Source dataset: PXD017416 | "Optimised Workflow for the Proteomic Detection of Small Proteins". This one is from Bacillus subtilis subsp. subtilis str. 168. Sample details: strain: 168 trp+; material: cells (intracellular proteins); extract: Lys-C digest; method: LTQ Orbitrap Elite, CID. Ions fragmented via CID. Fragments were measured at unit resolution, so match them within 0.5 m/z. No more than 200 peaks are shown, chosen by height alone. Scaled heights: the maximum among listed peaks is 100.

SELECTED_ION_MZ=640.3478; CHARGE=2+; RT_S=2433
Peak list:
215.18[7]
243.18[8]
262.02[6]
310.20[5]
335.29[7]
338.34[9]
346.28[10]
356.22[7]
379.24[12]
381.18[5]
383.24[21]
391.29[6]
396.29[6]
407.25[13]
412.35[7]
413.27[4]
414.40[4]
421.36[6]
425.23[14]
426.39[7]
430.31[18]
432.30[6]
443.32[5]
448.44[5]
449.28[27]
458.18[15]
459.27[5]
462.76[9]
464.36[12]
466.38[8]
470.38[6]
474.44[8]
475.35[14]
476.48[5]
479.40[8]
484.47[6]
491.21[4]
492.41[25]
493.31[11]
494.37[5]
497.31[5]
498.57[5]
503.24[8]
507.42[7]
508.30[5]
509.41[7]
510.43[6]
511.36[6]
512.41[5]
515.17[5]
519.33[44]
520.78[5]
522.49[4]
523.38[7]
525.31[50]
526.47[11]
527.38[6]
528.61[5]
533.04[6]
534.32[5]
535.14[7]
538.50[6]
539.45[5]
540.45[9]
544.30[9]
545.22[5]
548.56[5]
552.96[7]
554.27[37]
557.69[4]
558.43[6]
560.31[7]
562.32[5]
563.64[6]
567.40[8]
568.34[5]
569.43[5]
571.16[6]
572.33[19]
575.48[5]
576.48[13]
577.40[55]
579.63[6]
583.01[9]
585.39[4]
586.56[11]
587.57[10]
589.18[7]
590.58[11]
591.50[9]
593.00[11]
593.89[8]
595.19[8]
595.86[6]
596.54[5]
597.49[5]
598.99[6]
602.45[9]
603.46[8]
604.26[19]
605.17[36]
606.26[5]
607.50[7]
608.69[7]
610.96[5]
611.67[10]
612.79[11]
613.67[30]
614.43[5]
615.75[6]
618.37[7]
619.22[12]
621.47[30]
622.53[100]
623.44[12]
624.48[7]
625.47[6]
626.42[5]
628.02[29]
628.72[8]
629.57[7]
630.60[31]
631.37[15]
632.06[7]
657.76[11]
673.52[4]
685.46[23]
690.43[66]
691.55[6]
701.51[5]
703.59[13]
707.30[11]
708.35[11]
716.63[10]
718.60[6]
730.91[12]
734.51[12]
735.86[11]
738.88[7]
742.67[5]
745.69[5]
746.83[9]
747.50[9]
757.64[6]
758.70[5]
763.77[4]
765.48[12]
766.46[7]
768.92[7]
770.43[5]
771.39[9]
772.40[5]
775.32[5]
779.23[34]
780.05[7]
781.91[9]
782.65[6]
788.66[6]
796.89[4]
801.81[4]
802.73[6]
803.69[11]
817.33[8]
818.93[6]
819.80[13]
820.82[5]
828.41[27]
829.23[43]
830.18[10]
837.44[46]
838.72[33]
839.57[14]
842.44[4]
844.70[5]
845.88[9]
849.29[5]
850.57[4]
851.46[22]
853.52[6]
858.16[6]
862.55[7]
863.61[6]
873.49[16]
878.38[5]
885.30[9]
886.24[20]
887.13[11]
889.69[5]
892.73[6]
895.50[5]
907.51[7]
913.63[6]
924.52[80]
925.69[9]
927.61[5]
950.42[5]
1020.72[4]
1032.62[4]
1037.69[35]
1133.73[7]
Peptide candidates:
  EIISFIQNSTK - 99%
Modifications: none
Monoisotopic mass: 1278.6820 Da
Precursor error: -0.7 ppm
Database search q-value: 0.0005
Species: Bacillus subtilis
Termini: one end was not made by the enzyme
Interpreted peaks:
215.18  a2
243.18  b2
335.29  y3
338.34  b3-H2O
356.22  b3
425.23  b4-H2O
443.32  b4
449.28  y4
462.76  y8++
519.33  y9++
560.31  y5-NH3
572.33  b5-H2O
577.40  y5
685.46  b6-H2O
690.43  y6
691.55  y6 M+1
837.44  y7
907.51  y8-NH3
924.52  y8
925.69  y8 M+1
1032.62  b9
1037.69  y9